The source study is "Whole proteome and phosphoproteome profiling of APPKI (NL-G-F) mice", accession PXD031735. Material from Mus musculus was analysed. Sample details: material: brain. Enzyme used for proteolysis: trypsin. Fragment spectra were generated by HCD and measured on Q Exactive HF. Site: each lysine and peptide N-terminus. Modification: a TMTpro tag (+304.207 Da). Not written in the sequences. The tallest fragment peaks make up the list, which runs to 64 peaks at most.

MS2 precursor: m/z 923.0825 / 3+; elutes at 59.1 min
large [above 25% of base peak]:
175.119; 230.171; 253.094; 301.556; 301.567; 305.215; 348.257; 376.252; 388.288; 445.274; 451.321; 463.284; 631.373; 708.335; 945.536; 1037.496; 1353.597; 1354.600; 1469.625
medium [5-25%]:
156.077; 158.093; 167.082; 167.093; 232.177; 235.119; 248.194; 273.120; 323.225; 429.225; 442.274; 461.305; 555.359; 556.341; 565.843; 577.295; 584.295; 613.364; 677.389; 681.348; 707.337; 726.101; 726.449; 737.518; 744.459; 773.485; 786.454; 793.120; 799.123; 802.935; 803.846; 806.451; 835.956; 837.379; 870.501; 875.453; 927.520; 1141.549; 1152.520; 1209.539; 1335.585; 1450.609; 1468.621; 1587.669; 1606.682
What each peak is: 175.119 = y1, 577.295 = y5, 708.335 = y6, 837.379 = y7, 1037.496 = y9, 1152.520 = y10, 1209.539 = y11, 1353.597 = y13, 1468.621 = y14, 376.252 = b1, 463.284 = b2, 631.373 = b4, 744.459 = b5, 158.093 = y1-NH3, 273.120 = y2-NH3, 1335.585 = y13-H2O, 1450.609 = y14-H2O, 1587.669 = y15-H2O, 445.274 = b2-H2O, 613.364 = b4-H2O, 726.449 = b5-H2O, 870.501 = b7-H3PO4, 927.520 = b8-H3PO4, 348.257 = a1, 253.094 = internal HD, 305.215 = cleaved tag, 1354.600 = y13+i, 1469.625 = y14+i
Best candidate: ASPALGS[Phospho]GHHDGSGDSLEMSSLDR
Certainty: 0.75
Next best: ASPALGSGHHDGS[Phospho]GDSLEMSSLDR 0.20; AS[Phospho]PALGSGHHDGSGDSLEMSSLDR 0.05
Localization is not certain.
Precursor neutral mass: 2766.226 Da